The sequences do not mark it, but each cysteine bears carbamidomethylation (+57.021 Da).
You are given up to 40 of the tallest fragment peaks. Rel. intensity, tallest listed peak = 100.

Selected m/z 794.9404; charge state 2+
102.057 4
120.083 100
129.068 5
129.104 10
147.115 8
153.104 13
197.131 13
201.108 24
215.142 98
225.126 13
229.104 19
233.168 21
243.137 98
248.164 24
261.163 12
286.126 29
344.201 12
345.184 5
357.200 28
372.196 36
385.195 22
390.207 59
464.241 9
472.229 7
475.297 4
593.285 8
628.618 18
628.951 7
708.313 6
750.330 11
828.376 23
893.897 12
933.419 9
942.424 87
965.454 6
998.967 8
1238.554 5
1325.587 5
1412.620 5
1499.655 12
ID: FTLVHNGVIENFAK [possible]
Fragment annotation:
102.057	imm. E
120.083	imm. F
147.115	y1
344.201	b3-H2O

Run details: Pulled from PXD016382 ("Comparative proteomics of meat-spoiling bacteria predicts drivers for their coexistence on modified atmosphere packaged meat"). Sample conditions: material: bacterial cells; medium: meat simulation medium; time: exponential growth phase. Proteins were cut into peptides with trypsin. Tandem mass spectra were obtained on Q Exactive HF-X by means of HCD fragmentation.